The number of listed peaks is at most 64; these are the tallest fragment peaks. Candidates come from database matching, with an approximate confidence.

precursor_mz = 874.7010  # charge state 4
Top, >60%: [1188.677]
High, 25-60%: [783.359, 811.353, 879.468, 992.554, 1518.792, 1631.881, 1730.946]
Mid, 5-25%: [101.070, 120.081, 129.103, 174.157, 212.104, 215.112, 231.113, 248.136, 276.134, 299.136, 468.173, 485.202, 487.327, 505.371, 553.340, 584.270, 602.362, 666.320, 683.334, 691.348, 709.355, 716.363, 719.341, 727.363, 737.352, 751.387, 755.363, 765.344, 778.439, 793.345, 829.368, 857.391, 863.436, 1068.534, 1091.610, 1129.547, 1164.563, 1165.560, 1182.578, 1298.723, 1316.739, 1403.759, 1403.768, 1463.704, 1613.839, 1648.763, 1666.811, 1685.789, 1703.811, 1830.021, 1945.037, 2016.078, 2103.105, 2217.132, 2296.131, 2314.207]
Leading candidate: QFTLKDFSTNPNSADVVLN[Deamidated]SQPVLNYDALRK 0.98
Calculated mass: 3494.7682 Da; Error: +1.9 ppm; Share of listed intensity explained: 65%; Cleavages seen: 18 of 30; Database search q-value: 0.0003; Measured neutral mass: 3494.775 Da
Peak identities: {"y5+": 602.362, "y7+": 879.468, "y8+": 992.554, "y9+": 1091.610, "y10+": 1188.677, "y11+": 1316.739, "y12+": 1403.768, "y13+": 1518.792, "y14+": 1631.881, "y15+": 1730.946, "y16+": 1830.021, "y17+": 1945.037, "y18+": 2016.078, "y19+": 2103.105, "y20+": 2217.132, "y21+": 2314.207, "b2+": 276.134, "b9+": 1068.534, "b10+": 1182.578, "y1-H2O+": 129.103, "y11-H2O+": 1298.723, "y13-NH3++": 751.387, "b6-NH3+": 716.363, "b7-NH3+": 863.436, "b10-H2O+": 1164.563, "b10-NH3+": 1165.560, "b15-H2O+": 1648.763, "b30-NH3++": 1666.811, "a1+": 101.070, "a2+": 248.136, "int. NP": 212.104, "int. PNS": 299.136, "int. PNSAD": 485.202, "int. PNSADV": 584.270, "imm. F": 120.081}

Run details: The digesting enzyme was trypsin.